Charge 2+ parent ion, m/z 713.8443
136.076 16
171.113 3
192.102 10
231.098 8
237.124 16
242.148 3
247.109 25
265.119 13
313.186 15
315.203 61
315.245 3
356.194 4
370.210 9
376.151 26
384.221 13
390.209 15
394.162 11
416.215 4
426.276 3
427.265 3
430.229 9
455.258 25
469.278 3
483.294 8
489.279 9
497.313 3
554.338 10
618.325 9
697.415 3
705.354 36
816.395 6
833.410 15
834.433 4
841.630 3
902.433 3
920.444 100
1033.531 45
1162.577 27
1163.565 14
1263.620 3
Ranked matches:
  YTELSQSEVSQR	confident
Modified residues: none
Calculated mass: 1425.6736 Da
Precursor mass error: +0.3 ppm
Backbone bonds with an ion: 9 of 11
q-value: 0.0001
From protein: Cleavage and polyadenylation specificity factor 73 isoform X1 (LOC113501978, A0A7E5WG57)
Location: 507-518
Taxon: Trichoplusia ni
Order taken from the database: S10-R12
Peak assignments: 136.076 immonium Y | 231.098 int TE | 237.124 a2 | 247.109 b2-H2O | 265.119 b2 | 376.151 b3-H2O | 390.209 y3 | 394.162 b3 | 416.215 int LSQS | 489.279 y4 | 618.325 y5 | 705.354 y6 | 816.395 y7-NH3 | 833.410 y7 | 902.433 y8-H2O | 920.444 y8 | 1033.531 y9 | 1162.577 y10 | 1263.620 y11

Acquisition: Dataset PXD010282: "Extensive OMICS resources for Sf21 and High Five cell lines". Species in the dataset: Spodoptera frugiperda and Trichoplusia ni. Conditions of this sample: strain: High Five; material: cells; extract: tryptic peptides, high pH reversed-phase prefractionated; method: MaxQuant Andromeda peak list, HCD FTMS. The peptides come from proteins digested with trypsin. Fragment m/z values are singly charged equivalents where a charge could be assigned, and as recorded otherwise.